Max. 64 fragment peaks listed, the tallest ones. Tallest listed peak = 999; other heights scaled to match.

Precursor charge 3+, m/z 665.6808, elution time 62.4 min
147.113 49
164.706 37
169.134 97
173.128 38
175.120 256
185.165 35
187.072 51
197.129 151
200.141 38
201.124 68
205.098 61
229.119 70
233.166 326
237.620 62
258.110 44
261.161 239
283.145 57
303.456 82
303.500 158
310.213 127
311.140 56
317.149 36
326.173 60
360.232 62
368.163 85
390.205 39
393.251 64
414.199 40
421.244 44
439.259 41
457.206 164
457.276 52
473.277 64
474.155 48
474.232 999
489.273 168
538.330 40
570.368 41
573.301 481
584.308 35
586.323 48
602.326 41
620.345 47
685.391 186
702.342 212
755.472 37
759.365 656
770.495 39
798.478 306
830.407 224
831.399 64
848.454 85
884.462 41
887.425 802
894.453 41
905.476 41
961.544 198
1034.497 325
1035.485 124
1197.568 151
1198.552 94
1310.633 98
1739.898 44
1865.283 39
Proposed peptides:
1. FIVEPVIYFGAGEVPSDR: near certain
Theoretical neutral mass: 1994.0149 Da
Share of listed intensity explained: 82%
Backbone bonds with an ion: 14 of 17
Organism: Drosophila melanogaster
Neutral mass: 1994.021 Da
Order not shown by the fragments: F1-I2, P15-D17
Ions assigned:
mz,ion
474.232,y4
887.425,y9
759.365,y7
573.301,y5
233.166,a2
1034.497,y10
798.478,b7
175.120,y1
261.161,b2
830.407,y8
702.342,y6
961.544,b8
685.391,b6
489.273,b4
457.206,y4-NH3
1197.568,y11
197.129,PV internal
310.213,PVI internal
1310.633,y12
169.134,PV-CO internal
368.163,YFG internal
229.119,VE internal
201.124,VE-CO internal
473.277,PVIY internal
360.232,b3
237.620,y4 2+
205.098,FG internal
326.173,VEP internal
283.145,YF-CO internal
311.140,YF internal
187.072,GE internal
586.323,b5
620.345,PVIYF internal
258.110,AGE internal
439.259,IVEP internal

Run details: Source organism: Drosophila melanogaster. Recorded for this sample: material: cultured cells; medium: Schneider's Drosophila medium; time: 48 h. The proteins were cleaved with trypsin. Note that the data were acquired on Q Exactive HF with HCD fragmentation.